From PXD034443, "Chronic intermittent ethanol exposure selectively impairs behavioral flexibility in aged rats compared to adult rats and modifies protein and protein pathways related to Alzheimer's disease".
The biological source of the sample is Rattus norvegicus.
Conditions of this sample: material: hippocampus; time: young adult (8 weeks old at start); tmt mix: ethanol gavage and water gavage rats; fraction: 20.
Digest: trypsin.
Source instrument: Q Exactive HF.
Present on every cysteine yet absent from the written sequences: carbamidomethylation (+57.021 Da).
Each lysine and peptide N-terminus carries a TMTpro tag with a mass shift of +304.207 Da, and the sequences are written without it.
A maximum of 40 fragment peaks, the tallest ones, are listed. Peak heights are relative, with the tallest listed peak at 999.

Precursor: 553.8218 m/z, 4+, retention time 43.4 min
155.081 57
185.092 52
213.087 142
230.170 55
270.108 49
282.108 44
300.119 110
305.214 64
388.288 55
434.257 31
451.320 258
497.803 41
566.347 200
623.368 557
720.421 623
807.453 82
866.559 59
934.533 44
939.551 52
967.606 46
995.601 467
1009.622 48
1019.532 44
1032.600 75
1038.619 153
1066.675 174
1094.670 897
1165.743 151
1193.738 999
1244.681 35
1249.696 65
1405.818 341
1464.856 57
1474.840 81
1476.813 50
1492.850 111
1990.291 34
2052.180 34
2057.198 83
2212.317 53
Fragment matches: 451.320 = y1 +K; 566.347 = y2 +D; 623.368 = y3 +G; 720.421 = y4 +P; 807.453 = y5 +S; 1019.532 = y7 +PD; 434.257 = b1 +E; 866.559 = b2 +K; 995.601 = b3 +E; 1094.670 = b4 +V; 1193.738 = b5 +V; 1405.818 = b7 +PD; 1492.850 = b8 +S; 1474.840 = b8-H2O; 967.606 = a3; 1066.675 = a4; 1165.743 = a5; 1464.856 = a8; 155.081 = int PG; 185.092 = int SP; 213.087 = int PD; 270.108 = int PGD; 282.108 = int PDS-H2O; 300.119 = int PDS; 305.214 = intact tag
Proposed peptide: EKEVVPDSPGDK (0.99)
Modifications: only the fixed ones; Error: +0.6 ppm; Matched intensity: 87%; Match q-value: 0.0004; Order taken from the database: P6-D7